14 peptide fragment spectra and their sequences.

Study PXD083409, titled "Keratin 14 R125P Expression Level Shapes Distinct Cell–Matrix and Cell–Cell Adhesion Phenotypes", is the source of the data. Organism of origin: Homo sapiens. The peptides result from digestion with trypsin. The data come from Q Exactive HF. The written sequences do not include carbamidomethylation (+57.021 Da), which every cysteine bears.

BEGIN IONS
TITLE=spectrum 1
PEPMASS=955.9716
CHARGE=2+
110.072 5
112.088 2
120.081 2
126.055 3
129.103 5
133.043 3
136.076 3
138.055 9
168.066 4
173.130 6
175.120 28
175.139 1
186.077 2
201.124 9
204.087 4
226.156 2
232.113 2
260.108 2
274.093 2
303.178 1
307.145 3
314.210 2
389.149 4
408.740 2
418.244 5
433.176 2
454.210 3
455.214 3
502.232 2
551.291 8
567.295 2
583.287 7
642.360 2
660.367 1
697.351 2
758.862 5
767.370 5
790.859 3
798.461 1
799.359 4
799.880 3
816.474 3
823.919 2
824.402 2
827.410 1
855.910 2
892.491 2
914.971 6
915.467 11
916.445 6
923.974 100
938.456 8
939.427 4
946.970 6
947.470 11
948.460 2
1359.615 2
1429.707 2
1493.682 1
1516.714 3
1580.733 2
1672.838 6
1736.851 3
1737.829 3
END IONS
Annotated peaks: {"Imm-R-17": 112.088, "Imm-Y": 136.076, "a2": 173.130, "y1": 175.120, "b2": 201.124, "b3": 314.210, "y3": 418.244, "int. PYGD": 433.176, "y9-64^2": 551.291, "y9^2": 583.287, "y5-18": 642.360, "y5": 660.367, "y13-64^2": 767.370, "y13-17^2": 790.859, "y6-18": 798.461, "y13^2": 799.359, "y6": 816.474, "y14-64^2": 823.919, "y14^2": 855.910, "b9-64": 916.445, "p-64^2": 923.974, "p-18^2": 946.970, "p-17^2": 947.470, "b13-64": 1429.707, "b13": 1493.682, "y13-17": 1580.733}
Sequences that fit:
- SILPYGDSM[Oxidation]DRIEKDR	probable
Modified residues: oxidation on M9 | Elemental formula: C80H131N23O29S | Measured neutral mass: 1909.929 Da

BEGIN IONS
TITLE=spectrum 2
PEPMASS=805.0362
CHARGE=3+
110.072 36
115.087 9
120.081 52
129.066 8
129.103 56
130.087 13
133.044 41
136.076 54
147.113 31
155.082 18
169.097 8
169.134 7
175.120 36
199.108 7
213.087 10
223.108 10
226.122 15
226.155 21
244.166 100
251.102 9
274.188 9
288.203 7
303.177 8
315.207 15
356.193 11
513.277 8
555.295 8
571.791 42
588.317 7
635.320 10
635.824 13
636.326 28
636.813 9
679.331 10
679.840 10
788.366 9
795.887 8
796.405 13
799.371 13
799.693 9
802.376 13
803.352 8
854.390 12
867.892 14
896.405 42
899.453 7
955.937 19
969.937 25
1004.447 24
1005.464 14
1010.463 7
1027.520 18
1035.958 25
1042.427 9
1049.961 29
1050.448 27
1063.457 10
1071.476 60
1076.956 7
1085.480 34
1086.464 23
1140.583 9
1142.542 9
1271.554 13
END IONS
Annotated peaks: {"Imm-F": 120.081, "y1-18": 129.103, "y1-17": 130.087, "Imm-C(cam)": 133.044, "y1": 147.113, "y2-18": 226.155, "y2": 244.166, "y3": 315.207, "b4": 513.277, "b9^2": 571.791, "b10^2": 636.326, "y6": 679.331, "p-17^3": 799.371, "b13^2": 802.376, "b14^2": 867.892, "b15^2": 896.405, "b16^2": 969.937, "b17^2": 1049.961, "y18-17^2": 1063.457, "b18-17^2": 1076.956, "b18^2": 1085.480, "y11": 1271.554}
Sequences that fit:
- NRIENRFPDEATCMGFCAPK	probable
Modified residues: only the fixed ones | Elemental formula: C101H157N31O32S3 | Measured neutral mass: 2412.087 Da

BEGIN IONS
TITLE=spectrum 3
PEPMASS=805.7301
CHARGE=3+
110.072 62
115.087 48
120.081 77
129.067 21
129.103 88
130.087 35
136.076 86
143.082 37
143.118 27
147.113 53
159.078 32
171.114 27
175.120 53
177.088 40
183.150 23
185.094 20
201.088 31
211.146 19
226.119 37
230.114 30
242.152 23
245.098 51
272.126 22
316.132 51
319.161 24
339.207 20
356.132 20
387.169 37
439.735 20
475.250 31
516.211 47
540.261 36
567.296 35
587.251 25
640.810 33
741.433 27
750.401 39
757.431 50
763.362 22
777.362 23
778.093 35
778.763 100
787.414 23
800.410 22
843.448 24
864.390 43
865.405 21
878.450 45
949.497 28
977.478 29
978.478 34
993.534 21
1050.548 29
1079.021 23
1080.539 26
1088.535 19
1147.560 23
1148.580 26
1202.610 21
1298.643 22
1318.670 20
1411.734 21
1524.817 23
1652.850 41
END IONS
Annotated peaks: {"Imm-Y": 136.076, "y2-18": 159.078, "y2": 177.088, "y3-18": 230.114, "int. AAE": 272.126, "b5^2": 319.161, "int. PLQ": 339.207, "b7^2": 439.735, "b8^2": 475.250, "b4": 540.261, "b10-18^2": 567.296, "int. PM[Oxidation]AAEA": 587.251, "b11-18^2": 640.810, "b6": 750.401, "b7": 878.450, "b8": 949.497, "b9": 1050.548, "b11": 1298.643, "b12": 1411.734, "b13": 1524.817, "b14": 1652.850}
Sequences that fit:
- GRYYPLQATTM[Oxidation]LIQPM[Oxidation]AAEAAS	probable
Modified residues: oxidation on M11 and oxidation on M16 | Elemental formula: C105H167N27O34S2 | Measured neutral mass: 2414.168 Da

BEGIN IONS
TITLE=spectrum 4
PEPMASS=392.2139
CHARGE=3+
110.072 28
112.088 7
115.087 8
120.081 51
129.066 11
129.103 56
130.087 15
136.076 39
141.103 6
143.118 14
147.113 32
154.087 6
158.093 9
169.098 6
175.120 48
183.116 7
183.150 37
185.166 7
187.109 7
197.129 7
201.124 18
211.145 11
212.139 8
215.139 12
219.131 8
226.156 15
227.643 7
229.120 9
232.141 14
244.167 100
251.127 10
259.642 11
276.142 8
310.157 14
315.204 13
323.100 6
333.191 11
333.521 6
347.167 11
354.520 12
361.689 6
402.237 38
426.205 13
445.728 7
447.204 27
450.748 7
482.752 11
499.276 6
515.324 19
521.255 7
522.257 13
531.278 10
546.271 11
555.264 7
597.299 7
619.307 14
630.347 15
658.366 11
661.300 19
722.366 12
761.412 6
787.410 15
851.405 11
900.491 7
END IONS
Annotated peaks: {"Imm-R-17": 112.088, "y1-18": 129.103, "y1-17": 130.087, "y1": 147.113, "a2": 183.150, "b2": 211.145, "y9^3": 354.520, "y6^2": 361.689, "y7^2": 426.205, "y8-64^2": 450.748, "y8^2": 482.752, "y9-64^2": 499.276, "y9^2": 531.278, "y6-64": 658.366, "y6": 722.366, "y7-64": 787.410, "y7": 851.405, "y8-64": 900.491}
Sequences that fit:
- LPLEGNTM[Oxidation]RK	confident
Modified residues: oxidation on M8 | Elemental formula: C49H87N15O16S | Measured neutral mass: 1173.620 Da

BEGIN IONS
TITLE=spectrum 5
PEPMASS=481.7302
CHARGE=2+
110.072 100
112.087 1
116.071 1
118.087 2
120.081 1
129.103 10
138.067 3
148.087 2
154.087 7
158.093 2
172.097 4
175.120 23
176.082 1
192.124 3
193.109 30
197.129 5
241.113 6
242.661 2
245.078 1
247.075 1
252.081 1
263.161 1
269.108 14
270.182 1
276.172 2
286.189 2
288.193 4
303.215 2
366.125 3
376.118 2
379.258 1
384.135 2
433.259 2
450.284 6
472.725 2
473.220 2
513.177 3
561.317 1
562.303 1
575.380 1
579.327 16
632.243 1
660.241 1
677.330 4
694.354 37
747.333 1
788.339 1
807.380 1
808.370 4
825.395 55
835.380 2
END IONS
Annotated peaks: {"Imm-H": 110.072, "Imm-R-17": 112.087, "Imm-F": 120.081, "y1-17": 158.093, "y1": 175.120, "a2": 241.113, "int. DE": 245.078, "int. MD": 247.075, "b2": 269.108, "int. FK": 276.172, "y2-17": 286.189, "y2": 303.215, "b3-18": 366.125, "int. MDE": 376.118, "b3": 384.135, "y3-17": 433.259, "y3": 450.284, "p-18^2": 472.725, "p-17^2": 473.220, "b4": 513.177, "y4-18": 561.317, "y4-17": 562.303, "y4": 579.327, "b5": 660.241, "y5-17": 677.330, "y5": 694.354, "b6": 788.339, "y6-18": 807.380, "y6-17": 808.370, "y6": 825.395}
Sequences that fit:
- HMDEFKR	confident
Modified residues: none | Elemental formula: C41H63N13O12S | Measured neutral mass: 961.446 Da

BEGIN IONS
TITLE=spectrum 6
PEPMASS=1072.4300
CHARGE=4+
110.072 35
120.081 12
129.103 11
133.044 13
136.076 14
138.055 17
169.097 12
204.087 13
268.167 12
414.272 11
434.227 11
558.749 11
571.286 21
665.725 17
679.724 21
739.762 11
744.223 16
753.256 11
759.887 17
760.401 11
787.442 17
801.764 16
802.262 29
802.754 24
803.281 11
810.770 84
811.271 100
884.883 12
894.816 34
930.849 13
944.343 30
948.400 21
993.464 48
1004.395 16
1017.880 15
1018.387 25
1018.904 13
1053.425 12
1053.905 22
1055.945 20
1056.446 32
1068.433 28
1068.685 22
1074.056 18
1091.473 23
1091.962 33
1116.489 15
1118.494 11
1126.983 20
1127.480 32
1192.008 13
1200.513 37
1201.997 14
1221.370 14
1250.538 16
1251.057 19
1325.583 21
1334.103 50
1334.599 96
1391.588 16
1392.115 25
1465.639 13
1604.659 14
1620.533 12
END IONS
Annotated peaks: {"Imm-H": 110.072, "Imm-F": 120.081, "y1-18": 129.103, "a1": 133.044, "Imm-Y": 136.076, "int. PA": 169.097, "int. PAV": 268.167, "y4": 434.227, "y9^2": 558.749, "y5": 571.286, "b11^2": 679.724, "b6": 744.223, "b12^2": 753.256, "b13-18^2": 801.764, "b13-17^2": 802.262, "b13^2": 810.770, "b13^2 13C": 811.271, "b15^2": 894.816, "b16^2": 944.343, "y17^2": 948.400, "b17^2": 1017.880, "b17^2 13C": 1018.387, "y19^2": 1055.945, "y19^2 13C": 1056.446, "y9": 1116.489, "y21^2": 1126.983, "y21^2 13C": 1127.480, "y22-17^2": 1192.008, "y22^2": 1200.513, "b10": 1221.370, "y25-17^2": 1325.583, "y25^2": 1334.103, "y25^2 13C": 1334.599, "y14": 1604.659, "b13": 1620.533}
Sequences that fit:
- CDCNGHSETCHFDPAVFAASQGAYGGVCDNCRDHTEGK	probable
Modified residues: only the fixed ones | Elemental formula: C172H252N56O64S5 | Measured neutral mass: 4285.691 Da

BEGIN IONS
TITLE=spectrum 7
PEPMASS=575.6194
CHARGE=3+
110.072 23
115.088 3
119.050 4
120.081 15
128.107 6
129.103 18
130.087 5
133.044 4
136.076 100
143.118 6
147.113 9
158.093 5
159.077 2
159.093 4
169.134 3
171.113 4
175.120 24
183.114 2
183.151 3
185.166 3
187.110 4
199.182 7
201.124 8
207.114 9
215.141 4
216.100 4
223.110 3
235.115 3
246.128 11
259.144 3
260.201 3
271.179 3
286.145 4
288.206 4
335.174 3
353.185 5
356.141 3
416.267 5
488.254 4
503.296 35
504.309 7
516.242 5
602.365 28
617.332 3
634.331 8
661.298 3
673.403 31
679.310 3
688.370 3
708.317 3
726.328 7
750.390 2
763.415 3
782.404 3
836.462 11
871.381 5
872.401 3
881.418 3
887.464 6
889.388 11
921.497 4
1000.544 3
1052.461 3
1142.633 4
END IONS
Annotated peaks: {"Imm-Y": 136.076, "y1-17": 158.093, "y1": 175.120, "b2": 216.100, "y2-17": 271.179, "y2": 288.206, "y3": 416.267, "y5": 673.403, "y6": 836.462, "b7-18": 871.381, "b7": 889.388, "b8": 1052.461}
Sequences that fit:
- SQRMQEEYEKQLR	confident
Modified residues: none | Elemental formula: C71H117N23O25S | Measured neutral mass: 1723.836 Da

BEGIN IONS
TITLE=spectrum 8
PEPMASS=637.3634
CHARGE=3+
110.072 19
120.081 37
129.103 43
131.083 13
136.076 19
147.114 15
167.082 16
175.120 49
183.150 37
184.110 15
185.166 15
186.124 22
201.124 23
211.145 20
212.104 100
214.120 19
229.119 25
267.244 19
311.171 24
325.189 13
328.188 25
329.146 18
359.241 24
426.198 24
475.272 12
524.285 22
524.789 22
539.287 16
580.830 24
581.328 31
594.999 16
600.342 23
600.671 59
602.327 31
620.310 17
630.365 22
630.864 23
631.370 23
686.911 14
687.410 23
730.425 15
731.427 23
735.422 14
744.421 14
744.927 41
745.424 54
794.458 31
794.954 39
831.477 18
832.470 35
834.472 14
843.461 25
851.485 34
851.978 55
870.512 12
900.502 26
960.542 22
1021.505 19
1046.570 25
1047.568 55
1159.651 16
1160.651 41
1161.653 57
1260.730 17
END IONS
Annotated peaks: {"y1": 175.120, "a2": 183.150, "b2": 211.145, "b3": 325.189, "y3": 359.241, "b5": 539.287, "y5": 602.327, "p-18^3": 631.370, "y6": 730.425, "y7": 831.477, "y9": 1046.570, "y10": 1159.651}
Sequences that fit:
- LPNVDLVLSQTKQDIAR	confident
Modified residues: none | Elemental formula: C83H144N24O27 | Measured neutral mass: 1909.068 Da

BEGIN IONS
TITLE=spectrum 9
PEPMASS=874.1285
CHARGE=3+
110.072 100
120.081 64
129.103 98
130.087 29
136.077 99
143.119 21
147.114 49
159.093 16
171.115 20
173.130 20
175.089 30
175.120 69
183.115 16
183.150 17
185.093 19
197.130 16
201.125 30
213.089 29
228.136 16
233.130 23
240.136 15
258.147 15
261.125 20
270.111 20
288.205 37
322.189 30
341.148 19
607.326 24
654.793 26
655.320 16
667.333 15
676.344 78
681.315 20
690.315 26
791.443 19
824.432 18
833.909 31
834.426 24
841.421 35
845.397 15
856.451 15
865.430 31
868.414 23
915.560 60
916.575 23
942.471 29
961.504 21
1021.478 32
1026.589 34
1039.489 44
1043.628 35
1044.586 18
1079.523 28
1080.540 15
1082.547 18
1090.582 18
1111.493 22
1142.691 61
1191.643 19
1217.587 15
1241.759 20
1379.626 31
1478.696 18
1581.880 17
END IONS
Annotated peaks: {"Imm-H": 110.072, "y1-18": 129.103, "y1-17": 130.087, "y1": 147.114, "int. GAV": 228.136, "y2-18": 258.147, "int. PDG": 270.111, "b3": 322.189, "int. PDGA": 341.148, "b6": 607.326, "b15^2": 654.793, "b16-18^2": 681.315, "b16^2": 690.315, "y15^2": 791.443, "y8": 915.560, "b12-18": 1021.478, "y9-17": 1026.589, "b12": 1039.489, "y9": 1043.628, "y10": 1142.691, "y11": 1241.759, "b16": 1379.626, "b17": 1478.696, "y15": 1581.880}
Sequences that fit:
- ALHEGVGSGSGSPDGAVVQGLVEKLEK	probable
Modified residues: none | Elemental formula: C112H186N32O40 | Measured neutral mass: 2619.364 Da

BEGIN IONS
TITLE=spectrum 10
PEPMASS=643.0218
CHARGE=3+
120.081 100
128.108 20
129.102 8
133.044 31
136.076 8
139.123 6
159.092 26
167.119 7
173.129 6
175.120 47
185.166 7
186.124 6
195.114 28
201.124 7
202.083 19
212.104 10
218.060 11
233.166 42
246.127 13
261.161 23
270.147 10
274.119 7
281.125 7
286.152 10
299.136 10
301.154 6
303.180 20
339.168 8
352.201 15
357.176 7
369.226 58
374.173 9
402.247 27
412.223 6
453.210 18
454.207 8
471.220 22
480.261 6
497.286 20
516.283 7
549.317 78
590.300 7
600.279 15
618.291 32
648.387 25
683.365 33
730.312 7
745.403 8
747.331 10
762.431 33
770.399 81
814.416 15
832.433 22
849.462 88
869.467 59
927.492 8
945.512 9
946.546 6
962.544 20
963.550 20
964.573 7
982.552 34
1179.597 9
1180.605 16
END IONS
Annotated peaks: {"Imm-F": 120.081, "Imm-W": 159.092, "int. PP-28": 167.119, "int. SL-28": 173.129, "y1": 175.120, "int. PP": 195.114, "int. SL": 201.124, "int. NS": 202.083, "int. PN": 212.104, "a2": 233.166, "int. SW-28": 246.127, "b2": 261.161, "int. SW": 274.119, "int. PNS-18": 281.125, "int. PNS": 299.136, "y3-17": 352.201, "y3": 369.226, "int. PNSL": 412.223, "y4-17": 480.261, "y4": 497.286, "b5-18": 516.283, "y5": 683.365, "y6": 770.399, "b8-18": 814.416, "y7": 869.467, "b9-18": 927.492, "b9": 945.512, "y8": 982.552}
Sequences that fit:
- FLATTPNSLLVSWQPPR	confident
Modified residues: none | Elemental formula: C90H139N23O24 | Measured neutral mass: 1926.044 Da

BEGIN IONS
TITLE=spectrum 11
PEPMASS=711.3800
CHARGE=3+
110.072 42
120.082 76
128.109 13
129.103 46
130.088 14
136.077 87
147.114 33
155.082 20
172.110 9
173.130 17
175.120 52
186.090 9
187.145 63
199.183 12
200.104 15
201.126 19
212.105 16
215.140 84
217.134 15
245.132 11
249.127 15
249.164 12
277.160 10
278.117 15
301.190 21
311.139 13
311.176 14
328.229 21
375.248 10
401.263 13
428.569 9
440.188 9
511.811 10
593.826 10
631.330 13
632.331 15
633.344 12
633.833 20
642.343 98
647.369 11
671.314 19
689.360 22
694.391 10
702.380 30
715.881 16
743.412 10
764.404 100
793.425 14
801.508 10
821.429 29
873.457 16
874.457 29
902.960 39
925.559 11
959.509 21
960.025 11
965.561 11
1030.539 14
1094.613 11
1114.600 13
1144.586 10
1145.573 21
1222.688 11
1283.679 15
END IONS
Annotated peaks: {"Imm-F": 120.082, "Imm-Y": 136.077, "y1": 175.120, "a2": 187.145, "int. NP": 212.105, "b2": 215.140, "int. PF-28": 217.134, "int. PF": 245.132, "int. YN": 278.117, "b3": 328.229, "y10^2": 593.826, "y11-18^2": 633.344, "y11-17^2": 633.833, "y11^2": 642.343, "b6": 702.380, "y12^2": 715.881, "y13^2": 764.404, "y14^2": 821.429, "y15^2": 902.960, "y16^2": 959.509, "y11": 1283.679}
Sequences that fit:
- TLLYNPFPPTNESDVIRR	confident
Modified residues: none | Elemental formula: C96H150N26O29 | Measured neutral mass: 2131.118 Da

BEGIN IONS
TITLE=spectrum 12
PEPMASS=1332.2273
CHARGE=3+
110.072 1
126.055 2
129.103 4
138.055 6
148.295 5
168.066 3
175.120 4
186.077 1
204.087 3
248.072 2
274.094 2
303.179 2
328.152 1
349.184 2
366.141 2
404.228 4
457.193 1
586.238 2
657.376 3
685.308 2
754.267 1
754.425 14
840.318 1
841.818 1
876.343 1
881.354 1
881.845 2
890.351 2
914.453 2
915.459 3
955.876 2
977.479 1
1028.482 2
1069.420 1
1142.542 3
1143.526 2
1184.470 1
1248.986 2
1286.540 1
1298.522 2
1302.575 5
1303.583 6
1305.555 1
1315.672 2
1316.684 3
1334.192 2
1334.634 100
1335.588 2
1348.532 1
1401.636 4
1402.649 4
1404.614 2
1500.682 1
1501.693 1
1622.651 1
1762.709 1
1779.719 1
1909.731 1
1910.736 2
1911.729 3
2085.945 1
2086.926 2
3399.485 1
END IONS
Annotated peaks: {"Imm-H": 110.072, "y1": 175.120, "b2": 248.072, "y3": 303.179, "int. PET": 328.152, "y4": 404.228, "int. PETE": 457.193, "int. PETEE": 586.238, "y7": 657.376, "int. PETEEV": 685.308, "y8": 754.425, "b14^2": 840.318, "y9": 914.453, "y9 13C": 915.459, "y11": 1142.542, "y12": 1302.575, "y12 13C": 1303.583, "y13": 1401.636, "y13 13C": 1402.649, "b16": 1909.731, "b16 13C": 1910.736, "b16 13C2": 1911.729, "y19": 2085.945}
Sequences that fit:
- SCKPCPCHNGFSCSVMPETEEVVCNNCPPGVTGAR	probable
Modified residues: only the fixed ones | Elemental formula: C160H252N50O56S7 | Measured neutral mass: 3993.660 Da

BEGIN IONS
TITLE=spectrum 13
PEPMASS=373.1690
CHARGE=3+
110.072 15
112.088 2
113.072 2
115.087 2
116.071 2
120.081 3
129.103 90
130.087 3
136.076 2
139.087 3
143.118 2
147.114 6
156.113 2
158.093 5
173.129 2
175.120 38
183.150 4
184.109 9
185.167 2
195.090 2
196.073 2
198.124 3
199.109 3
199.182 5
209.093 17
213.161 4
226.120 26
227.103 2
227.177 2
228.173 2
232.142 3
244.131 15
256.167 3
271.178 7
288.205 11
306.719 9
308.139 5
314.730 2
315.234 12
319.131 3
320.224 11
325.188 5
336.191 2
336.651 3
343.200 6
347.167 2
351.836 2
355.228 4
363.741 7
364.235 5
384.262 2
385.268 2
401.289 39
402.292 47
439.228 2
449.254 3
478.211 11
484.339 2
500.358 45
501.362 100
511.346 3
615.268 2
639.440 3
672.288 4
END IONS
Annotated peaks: {"Imm-H": 110.072, "Imm-R-17": 112.088, "y1-17": 158.093, "y1": 175.120, "y5^2": 308.139, "y6^2": 336.651, "p-64^3": 351.836, "y4": 478.211, "y5": 615.268, "y6": 672.288}
Sequences that fit:
- M[Oxidation]GAGLGHGMDR	probable
Modified residues: oxidation on M1 | Elemental formula: C43H72N16O15S2 | Measured neutral mass: 1116.485 Da

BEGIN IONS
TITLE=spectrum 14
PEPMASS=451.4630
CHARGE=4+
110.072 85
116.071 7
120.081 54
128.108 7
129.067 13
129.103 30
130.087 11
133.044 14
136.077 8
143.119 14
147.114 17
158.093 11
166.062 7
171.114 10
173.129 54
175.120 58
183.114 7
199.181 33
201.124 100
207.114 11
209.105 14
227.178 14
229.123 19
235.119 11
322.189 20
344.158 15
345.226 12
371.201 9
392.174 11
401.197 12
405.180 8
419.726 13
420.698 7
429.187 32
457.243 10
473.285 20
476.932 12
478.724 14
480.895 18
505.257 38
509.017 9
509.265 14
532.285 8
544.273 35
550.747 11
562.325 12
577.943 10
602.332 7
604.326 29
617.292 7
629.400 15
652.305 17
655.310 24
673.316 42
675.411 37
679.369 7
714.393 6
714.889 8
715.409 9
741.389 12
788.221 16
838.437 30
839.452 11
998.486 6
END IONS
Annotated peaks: {"Imm-H": 110.072, "Imm-F": 120.081, "b2": 129.067, "Imm-C(cam)": 133.044, "y1-17": 158.093, "y1": 175.120, "y6^2": 371.201, "y3": 392.174, "y7^2": 419.726, "int. GSFH": 429.187, "y12^3": 480.895, "y4": 505.257, "y15^3": 577.943, "y5": 604.326, "y11^2": 652.305, "y6": 741.389, "y7": 838.437, "y8": 998.486}
Sequences that fit:
- AGSFHASFCPHVLGCR	confident
Modified residues: only the fixed ones | Elemental formula: C78H115N25O21S2 | Measured neutral mass: 1801.823 Da